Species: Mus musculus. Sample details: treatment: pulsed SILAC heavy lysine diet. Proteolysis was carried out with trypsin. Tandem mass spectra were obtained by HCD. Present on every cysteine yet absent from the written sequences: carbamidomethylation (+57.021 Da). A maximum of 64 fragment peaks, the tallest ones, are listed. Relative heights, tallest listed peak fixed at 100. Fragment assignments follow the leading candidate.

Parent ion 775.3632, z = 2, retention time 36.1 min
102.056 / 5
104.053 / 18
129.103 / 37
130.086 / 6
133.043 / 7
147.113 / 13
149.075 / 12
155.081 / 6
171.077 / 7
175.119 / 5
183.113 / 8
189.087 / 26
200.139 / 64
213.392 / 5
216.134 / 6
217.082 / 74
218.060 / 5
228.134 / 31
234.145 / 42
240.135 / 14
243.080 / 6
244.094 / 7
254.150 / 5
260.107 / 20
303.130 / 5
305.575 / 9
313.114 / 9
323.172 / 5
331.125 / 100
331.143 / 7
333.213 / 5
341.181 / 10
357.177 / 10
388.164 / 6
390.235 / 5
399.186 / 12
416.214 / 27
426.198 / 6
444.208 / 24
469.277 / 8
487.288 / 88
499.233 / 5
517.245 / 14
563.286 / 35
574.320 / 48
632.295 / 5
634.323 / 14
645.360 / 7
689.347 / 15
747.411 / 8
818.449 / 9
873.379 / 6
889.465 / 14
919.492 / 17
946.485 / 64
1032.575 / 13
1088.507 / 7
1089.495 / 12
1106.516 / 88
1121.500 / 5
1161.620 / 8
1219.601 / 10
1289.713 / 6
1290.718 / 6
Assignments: y1 +K = 147.113; y2 +S = 234.145; y3 +V = 333.213; y4 +G = 390.235; y5 +P = 487.288; y6 +S = 574.320; y7 +D = 689.347; y9 +LS = 889.465; y10 +G = 946.485; y11 +C = 1106.516; y12 +I = 1219.601; b2 +SE = 217.082; b3 +N = 331.125; b4 +I = 444.208; y1-18 = 129.103; y1-17 = 130.086; y2-18 = 216.134; y5-18 = 469.277; y11-18 = 1088.507; y11-17 = 1089.495; b3-18 = 313.114; b4-18 = 426.198; a2 = 189.087; a3 = 303.130; a4 = 416.214; internal-PG = 155.081; internal-NI-28 = 200.139; internal-CG = 218.060; internal-NI = 228.134; internal-EN = 244.094; internal-PGV = 254.150; internal-ICG = 331.143; internal-SPGV = 341.181; internal-ENI = 357.177; internal-NIC = 388.164; immonium E = 102.056; immonium C(cam) = 133.043
Sequences that fit:
1. SENICGLSDSPGVSK	99%
Mods: only the fixed ones | Explained intensity: 76% | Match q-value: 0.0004 | Source protein: Myosin-binding protein C, fast-type (Mybpc2, Q5XKE0) | Residues: 1003-1017 | Species: Mus musculus | Precursor neutral mass: 1548.712 Da | Cleavage: one end was not made by the enzyme